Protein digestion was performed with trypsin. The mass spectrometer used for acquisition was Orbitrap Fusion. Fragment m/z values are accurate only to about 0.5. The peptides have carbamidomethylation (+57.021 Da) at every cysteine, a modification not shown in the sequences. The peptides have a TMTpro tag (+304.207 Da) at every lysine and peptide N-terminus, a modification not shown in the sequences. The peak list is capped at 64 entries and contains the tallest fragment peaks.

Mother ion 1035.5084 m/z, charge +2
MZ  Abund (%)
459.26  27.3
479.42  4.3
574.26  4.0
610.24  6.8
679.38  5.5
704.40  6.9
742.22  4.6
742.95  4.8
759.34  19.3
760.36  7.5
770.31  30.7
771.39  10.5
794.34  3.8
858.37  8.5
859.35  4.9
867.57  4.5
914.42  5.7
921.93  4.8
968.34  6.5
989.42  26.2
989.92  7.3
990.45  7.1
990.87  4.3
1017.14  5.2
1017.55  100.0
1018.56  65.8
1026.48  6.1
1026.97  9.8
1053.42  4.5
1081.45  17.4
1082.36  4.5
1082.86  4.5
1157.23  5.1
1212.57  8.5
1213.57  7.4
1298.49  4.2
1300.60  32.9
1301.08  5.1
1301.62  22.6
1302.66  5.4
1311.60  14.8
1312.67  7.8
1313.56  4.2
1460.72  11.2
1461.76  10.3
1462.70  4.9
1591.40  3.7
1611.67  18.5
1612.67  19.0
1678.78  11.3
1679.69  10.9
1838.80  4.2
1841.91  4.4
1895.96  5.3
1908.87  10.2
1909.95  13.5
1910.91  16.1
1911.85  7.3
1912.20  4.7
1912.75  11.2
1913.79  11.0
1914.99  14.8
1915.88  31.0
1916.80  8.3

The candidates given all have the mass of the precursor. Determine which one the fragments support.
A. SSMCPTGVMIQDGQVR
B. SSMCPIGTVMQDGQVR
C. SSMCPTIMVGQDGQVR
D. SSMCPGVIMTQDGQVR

Candidate C.

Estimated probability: 99%
Identified fragments:
459.26  y4
479.42  b2
574.26  y5
610.24  b3
759.34  y7
760.36  y7 13C
770.31  b4
771.39  b4 13C
858.37  y8
859.35  y8 13C
968.34  b6
989.42  y9
1026.48  precursor-H2O++
1053.42  a7
1081.45  b7
1082.36  b7 13C
1212.57  b8
1213.57  b8 13C
1300.60  y12
1311.60  b9
1312.67  b9 13C
1460.72  y13
1461.76  y13 13C
1611.67  b12
1612.67  b12 13C
1678.78  y15
1679.69  y15 13C
1895.96  b15